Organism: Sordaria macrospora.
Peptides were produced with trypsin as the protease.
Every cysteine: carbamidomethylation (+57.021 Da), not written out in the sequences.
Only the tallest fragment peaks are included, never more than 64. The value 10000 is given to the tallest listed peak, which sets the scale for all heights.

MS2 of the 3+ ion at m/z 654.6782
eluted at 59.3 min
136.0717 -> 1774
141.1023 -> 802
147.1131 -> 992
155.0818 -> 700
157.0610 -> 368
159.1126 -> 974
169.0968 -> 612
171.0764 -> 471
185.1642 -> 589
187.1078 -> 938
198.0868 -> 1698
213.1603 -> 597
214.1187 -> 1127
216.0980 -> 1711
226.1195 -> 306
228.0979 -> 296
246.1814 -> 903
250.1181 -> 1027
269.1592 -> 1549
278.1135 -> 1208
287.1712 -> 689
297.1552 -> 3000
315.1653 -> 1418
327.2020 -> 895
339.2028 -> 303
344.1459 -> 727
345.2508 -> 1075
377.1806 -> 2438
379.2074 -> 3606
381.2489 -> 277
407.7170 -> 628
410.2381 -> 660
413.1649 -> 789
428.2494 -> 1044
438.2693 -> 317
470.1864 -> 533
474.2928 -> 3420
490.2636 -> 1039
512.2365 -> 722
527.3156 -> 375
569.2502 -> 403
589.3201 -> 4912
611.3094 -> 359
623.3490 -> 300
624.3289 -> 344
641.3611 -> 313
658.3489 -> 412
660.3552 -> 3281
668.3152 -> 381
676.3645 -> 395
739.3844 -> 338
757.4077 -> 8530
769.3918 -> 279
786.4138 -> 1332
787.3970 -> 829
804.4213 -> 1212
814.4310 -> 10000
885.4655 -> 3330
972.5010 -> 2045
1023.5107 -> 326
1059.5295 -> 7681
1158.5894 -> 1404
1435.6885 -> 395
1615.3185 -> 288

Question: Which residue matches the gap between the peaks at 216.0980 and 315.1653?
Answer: Gap: 99.0673 | Match: valine (V) | Residue mass: 99.0684

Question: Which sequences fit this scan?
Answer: GASVIVNYVSSAGPAN(deam)EVVK, 99%

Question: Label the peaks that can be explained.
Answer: 147.1131 -> y1; 246.1814 -> y2; 345.2508 -> y3; 474.2928 -> y4; 589.3201 -> y5; 660.3552 -> y6; 757.4077 -> y7; 379.2074 -> y7++; 814.4310 -> y8; 407.7170 -> y8++; 885.4655 -> y9; 972.5010 -> y10; 1059.5295 -> y11; 1158.5894 -> y12; 1435.6885 -> y14; 216.0980 -> b3; 315.1653 -> b4; 428.2494 -> b5; 527.3156 -> b6; 641.3611 -> b7; 804.4213 -> b8; 198.0868 -> b3-H2O; 297.1552 -> b4-H2O; 410.2381 -> b5-H2O; 623.3490 -> b7-H2O; 624.3289 -> b7-NH3; 786.4138 -> b8-H2O; 787.3970 -> b8-NH3; 287.1712 -> a4; 141.1023 -> internal-PA-CO; 155.0818 -> internal-GP; 159.1126 -> internal-SV-CO; 169.0968 -> internal-PA; 185.1642 -> internal-VI-CO; 187.1078 -> internal-SV; 213.1603 -> internal-VI; 214.1187 -> internal-VN; 226.1195 -> internal-AGP; 250.1181 -> internal-NY-CO; 278.1135 -> internal-NY; 327.2020 -> internal-IVN; 344.1459 -> internal-N(deam)EV; 377.1806 -> internal-VNY; 413.1649 -> internal-PAN(deam)E; 490.2636 -> internal-IVNY; 512.2365 -> internal-PAN(deam)EV

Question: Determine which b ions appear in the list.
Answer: b3, b4, b5, b6, b7 and b8.

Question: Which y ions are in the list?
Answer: y1, y2, y3, y4, y5, y6, y7, y8, y9, y10, y11, y12 and y14.

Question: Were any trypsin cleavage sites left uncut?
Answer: No missed sites.

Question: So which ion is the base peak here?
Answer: m/z 814.4310 is due to y8, that is, the last 8 residues (GPANEVVK), charge 1+.